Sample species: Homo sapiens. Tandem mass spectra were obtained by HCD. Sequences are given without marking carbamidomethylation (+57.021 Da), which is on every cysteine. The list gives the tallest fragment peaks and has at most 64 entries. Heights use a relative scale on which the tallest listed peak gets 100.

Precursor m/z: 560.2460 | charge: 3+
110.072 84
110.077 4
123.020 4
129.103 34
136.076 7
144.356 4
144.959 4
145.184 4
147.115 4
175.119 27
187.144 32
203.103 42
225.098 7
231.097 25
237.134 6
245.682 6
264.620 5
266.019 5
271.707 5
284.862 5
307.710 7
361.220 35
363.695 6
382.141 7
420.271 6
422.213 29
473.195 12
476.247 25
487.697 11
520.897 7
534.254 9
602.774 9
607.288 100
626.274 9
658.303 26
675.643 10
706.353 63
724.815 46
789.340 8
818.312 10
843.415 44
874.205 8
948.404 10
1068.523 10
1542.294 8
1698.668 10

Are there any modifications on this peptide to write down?
None to report.

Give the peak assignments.
175.119: y(1) | 361.220: y(3) | 476.247: y(4) | 607.288: y(5) | 706.353: y(6) | 843.415: y(7) | 422.213: y(7)^2 | 534.254: y(9)^2 | 724.815: y(12)^2 | 789.340: y(13)^2 | 231.097: b(2) | 658.303: y(11)-H2O^2 | 818.312: b(7)-H2O | 203.103: a(2) | 225.098: int. HS | 237.134: int. HV | 110.072: imm(H)

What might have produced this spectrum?
TEDEHSHHVMDSVR (confidence 0.99)

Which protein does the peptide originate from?
Tetratricopeptide repeat protein 5 (TTC5, Q8N0Z6), residues 153 to 166.

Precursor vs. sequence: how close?
Theory gives m/z 560.2461; the error is then -0.2 ppm.